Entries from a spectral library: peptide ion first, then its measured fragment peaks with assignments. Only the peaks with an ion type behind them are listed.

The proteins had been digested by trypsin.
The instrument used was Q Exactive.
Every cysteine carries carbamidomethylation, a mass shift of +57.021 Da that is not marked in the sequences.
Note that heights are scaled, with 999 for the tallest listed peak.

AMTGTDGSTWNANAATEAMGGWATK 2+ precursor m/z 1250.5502
175.090(68) [a2], 203.085(75) [b2], 230.150(30) [y2-18]
233.096(33) [internal MT], 242.114(67) [internal TGT-18], 248.161(191) [y2]
260.125(45) [internal TGT], 274.104(29) [internal GTD], 301.130(74) [internal WN]
304.133(45) [b3], 319.198(290) [y3], 331.125(40) [internal GTDG]
372.168(102) [internal WNA], 375.152(150) [internal TGTD], 432.172(52) [internal MGGW]
473.218(52) [internal TWNA], 505.278(211) [y4], 559.216(70) [b6-18]
562.299(251) [y5], 577.230(52) [b6], 601.309(42) [y6-18]
616.240(102) [b7-18], 619.321(866) [y6], 634.251(48) [b7]
703.273(127) [b8-18], 750.362(545) [y7], 804.325(174) [b9-18]
821.400(688) [y8], 932.431(54) [y9-18], 950.441(382) [y9]
990.400(129) [b10-18], 1033.483(65) [y10-18], 1051.489(736) [y10]
1104.516(30) [y11-18], 1122.530(817) [y11], 1193.567(559) [y12]
1289.605(62) [y13-18], 1307.609(793) [y13], 1361.606(52) [y14-17]
1378.646(721) [y14], 1475.667(93) [y15-17], 1492.685(999) [y15]
1661.731(103) [y16-17], 1678.761(553) [y16], 1762.797(70) [y17-17]
1779.813(395) [y17], 1923.866(117) [y19], 2038.883(95) [y20]
Assignment confidence: very high